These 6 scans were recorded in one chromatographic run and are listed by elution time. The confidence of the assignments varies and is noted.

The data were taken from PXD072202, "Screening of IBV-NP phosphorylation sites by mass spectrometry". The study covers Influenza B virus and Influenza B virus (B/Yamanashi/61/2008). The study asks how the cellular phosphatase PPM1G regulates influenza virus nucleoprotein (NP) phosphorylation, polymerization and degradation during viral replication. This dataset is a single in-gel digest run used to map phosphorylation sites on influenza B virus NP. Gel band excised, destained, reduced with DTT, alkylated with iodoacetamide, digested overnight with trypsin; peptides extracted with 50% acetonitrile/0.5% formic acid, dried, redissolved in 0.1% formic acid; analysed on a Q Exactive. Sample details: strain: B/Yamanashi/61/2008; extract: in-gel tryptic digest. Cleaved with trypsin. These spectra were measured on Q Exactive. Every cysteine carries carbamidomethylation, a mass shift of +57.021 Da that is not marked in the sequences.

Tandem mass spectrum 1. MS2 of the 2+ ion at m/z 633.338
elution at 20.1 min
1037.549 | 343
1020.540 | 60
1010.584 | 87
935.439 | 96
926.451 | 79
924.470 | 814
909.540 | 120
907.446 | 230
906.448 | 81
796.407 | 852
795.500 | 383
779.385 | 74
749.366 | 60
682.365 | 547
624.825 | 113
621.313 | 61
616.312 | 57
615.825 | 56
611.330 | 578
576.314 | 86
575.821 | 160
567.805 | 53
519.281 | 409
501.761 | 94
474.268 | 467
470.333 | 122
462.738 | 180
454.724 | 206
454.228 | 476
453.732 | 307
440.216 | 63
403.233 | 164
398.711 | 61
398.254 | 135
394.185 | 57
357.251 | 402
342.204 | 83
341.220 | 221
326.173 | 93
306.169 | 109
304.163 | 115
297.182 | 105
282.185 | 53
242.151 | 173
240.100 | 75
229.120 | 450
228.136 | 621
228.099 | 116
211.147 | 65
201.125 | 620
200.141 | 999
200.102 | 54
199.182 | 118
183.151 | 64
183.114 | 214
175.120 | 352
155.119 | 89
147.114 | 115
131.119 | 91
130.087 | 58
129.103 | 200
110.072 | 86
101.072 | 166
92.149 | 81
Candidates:
* N[Deamidated]LIQNAHAVER, 0.95
Bond coverage: 10 of 10
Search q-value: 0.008
Taxon: Influenza B
Residues the ladder does not order: none
Annotated peaks:
m/z 101.072: Imm-Q
m/z 110.072: Imm-H
m/z 175.120: y1
m/z 201.125: a2
m/z 229.120: b2
m/z 242.151: int IQ
m/z 304.163: y2
m/z 306.169: y5 2+
m/z 342.204: b3
m/z 394.185: int NAHA
m/z 398.711: y7 2+
m/z 403.233: y3
m/z 453.732: y8-H2O 2+
m/z 454.228: y8-NH3 2+
m/z 462.738: y8 2+
m/z 474.268: y4
m/z 519.281: y9 2+
m/z 575.821: y10 2+
m/z 611.330: y5
m/z 624.825: prec-NH3 2+
m/z 682.365: y6
m/z 779.385: y7-NH3
m/z 796.407: y7
m/z 906.448: y8-H2O
m/z 907.446: y8-NH3
m/z 924.470: y8
m/z 1020.540: y9-NH3
m/z 1037.549: y9

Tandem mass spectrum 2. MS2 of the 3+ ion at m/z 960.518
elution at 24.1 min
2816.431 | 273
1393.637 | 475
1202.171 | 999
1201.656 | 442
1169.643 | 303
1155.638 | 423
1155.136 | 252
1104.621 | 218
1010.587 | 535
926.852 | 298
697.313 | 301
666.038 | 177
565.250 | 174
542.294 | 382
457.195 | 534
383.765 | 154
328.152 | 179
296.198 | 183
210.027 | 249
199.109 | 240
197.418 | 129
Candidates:
* TPEEISSGTSGTTRPIIRPATLAPPSNK picked at isotope +1, 0.60
Annotated peaks:
m/z 199.109: b2
m/z 328.152: b3
m/z 457.195: b4
m/z 542.294: y5
m/z 1155.136: y23 2+
m/z 1155.638: y23 2+ M+1

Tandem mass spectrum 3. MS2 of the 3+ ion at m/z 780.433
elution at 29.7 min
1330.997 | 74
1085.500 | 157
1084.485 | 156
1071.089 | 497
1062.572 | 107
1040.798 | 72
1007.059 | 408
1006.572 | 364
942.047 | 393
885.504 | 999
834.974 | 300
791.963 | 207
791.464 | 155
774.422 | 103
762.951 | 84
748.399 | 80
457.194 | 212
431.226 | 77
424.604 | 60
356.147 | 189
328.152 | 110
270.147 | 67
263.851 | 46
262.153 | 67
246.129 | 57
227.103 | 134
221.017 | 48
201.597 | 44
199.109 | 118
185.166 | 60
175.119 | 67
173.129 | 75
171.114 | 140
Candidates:
* TPEEITSGTSGATRPIIRPATLA, 0.90
Bond coverage: 7 of 22
Taxon: Influenza B
Residues the ladder does not order: T1-P2, T9-A23
Annotated peaks:
m/z 171.114: a2
m/z 199.109: b2
m/z 227.103: int PE
m/z 270.147: int PAT
m/z 328.152: b3
m/z 356.147: int PEE
m/z 457.194: b4
m/z 762.951: y15 2+
m/z 774.422: prec-H2O 3+
m/z 791.464: y16 2+
m/z 791.963: y16 2+ M+1
m/z 834.974: y17 2+
m/z 885.504: y18 2+
m/z 942.047: y19 2+
m/z 1006.572: y20 2+
m/z 1062.572: y21-NH3 2+
m/z 1071.089: y21 2+

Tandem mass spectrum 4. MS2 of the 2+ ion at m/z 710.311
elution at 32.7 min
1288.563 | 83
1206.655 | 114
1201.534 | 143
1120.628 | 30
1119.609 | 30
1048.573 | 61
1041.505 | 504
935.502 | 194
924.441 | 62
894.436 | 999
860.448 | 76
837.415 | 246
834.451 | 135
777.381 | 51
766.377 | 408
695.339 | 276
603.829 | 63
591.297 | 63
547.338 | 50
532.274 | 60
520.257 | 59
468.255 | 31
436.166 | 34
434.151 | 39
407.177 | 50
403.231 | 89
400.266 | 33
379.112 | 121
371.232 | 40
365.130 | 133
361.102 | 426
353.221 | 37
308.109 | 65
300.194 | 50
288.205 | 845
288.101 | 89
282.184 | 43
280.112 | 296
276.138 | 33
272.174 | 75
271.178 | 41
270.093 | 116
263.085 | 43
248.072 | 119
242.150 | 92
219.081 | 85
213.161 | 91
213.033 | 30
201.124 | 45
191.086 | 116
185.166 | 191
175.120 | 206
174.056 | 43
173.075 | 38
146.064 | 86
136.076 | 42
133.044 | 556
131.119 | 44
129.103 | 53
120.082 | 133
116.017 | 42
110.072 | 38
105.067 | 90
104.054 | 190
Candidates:
* MSCFGAAYEDLR, 0.99
Bond coverage: 11 of 11
Taxon: Influenza B
Residues the ladder does not order: none
Annotated peaks:
m/z 104.054: Imm-M
m/z 120.082: Imm-F
m/z 133.044: Imm-C(cam)
m/z 136.076: Imm-Y
m/z 175.120: y1
m/z 191.086: a2
m/z 219.081: b2
m/z 248.072: int SC
m/z 271.178: y2-NH3
m/z 276.138: int FGA
m/z 280.112: int CF-CO
m/z 288.205: y2
m/z 308.109: int CF
m/z 361.102: b3-H2O
m/z 365.130: int CFG
m/z 379.112: b3
m/z 403.231: y3
m/z 436.166: int CFGA
m/z 532.274: y4
m/z 695.339: y5
m/z 766.377: y6
m/z 837.415: y7
m/z 894.436: y8
m/z 1041.505: y9
m/z 1201.534: y10
m/z 1288.563: y11

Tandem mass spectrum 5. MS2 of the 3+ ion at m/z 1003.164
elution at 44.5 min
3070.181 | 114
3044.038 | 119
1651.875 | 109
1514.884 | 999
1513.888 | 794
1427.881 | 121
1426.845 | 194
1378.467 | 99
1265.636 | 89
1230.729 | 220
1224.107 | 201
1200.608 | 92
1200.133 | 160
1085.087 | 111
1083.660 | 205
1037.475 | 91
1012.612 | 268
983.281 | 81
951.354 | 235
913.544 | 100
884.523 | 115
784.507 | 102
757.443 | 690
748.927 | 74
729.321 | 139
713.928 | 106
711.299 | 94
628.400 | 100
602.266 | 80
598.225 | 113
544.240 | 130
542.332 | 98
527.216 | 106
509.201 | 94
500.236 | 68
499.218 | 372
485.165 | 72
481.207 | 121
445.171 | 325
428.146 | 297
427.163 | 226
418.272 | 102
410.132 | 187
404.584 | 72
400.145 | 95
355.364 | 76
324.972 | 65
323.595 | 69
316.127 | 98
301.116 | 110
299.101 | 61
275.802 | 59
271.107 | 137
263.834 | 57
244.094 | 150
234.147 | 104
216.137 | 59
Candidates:
* SGGNEAGGDGGSGQISCSPVFAVERPIALSK picked at isotope +3, 0.45
* SGGNEAGGDGGSGQISCSPVFAVERPIAISK picked at isotope +3, 0.45
I/L variants: identical fragment masses.
Annotated peaks for the leading candidate:
m/z 216.137: y2-H2O
m/z 234.147: y2
m/z 244.094: int NE
m/z 299.101: b4-NH3
m/z 301.116: int GNE
m/z 316.127: b4
m/z 418.272: y4
m/z 427.163: b5-H2O
m/z 428.146: b5-NH3
m/z 445.171: b5
m/z 542.332: y10 2+
m/z 628.400: y6
m/z 713.928: y13 2+
m/z 748.927: y14-NH3 2+
m/z 757.443: y14 2+
m/z 784.507: y7
m/z 913.544: y8
m/z 1012.612: y9
m/z 1083.660: y10
m/z 1230.729: y11
m/z 1426.845: y13
m/z 1513.888: y14
m/z 1514.884: y14 M+1

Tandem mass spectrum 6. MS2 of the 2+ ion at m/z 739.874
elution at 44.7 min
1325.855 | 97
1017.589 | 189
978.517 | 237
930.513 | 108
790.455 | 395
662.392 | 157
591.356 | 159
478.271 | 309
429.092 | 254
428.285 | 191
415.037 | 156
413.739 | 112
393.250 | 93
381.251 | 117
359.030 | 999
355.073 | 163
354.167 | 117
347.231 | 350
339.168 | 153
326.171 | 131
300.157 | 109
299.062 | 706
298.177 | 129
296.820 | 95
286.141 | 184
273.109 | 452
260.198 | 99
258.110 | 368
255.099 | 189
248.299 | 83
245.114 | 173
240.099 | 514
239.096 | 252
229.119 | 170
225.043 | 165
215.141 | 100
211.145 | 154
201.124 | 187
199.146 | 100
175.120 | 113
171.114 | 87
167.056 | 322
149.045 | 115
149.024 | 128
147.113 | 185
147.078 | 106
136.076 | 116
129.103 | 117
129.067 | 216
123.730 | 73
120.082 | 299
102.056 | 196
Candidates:
* EQIEGMGAALMSIK picked at isotope +1, 0.90
Bond coverage: 9 of 13
Taxon: Influenza B
Residues the ladder does not order: E1-Q2, I3-E4, G5-M6, G7-A8
Annotated peaks:
m/z 102.056: a1
m/z 129.103: y1-H2O
m/z 147.113: y1
m/z 240.099: b2-H2O
m/z 258.110: b2
m/z 260.198: y2
m/z 300.157: int IEG
m/z 347.231: y3
m/z 354.167: b3-NH3
m/z 478.271: y4
m/z 591.356: y5
m/z 662.392: y6
m/z 790.455: y8
m/z 978.517: y10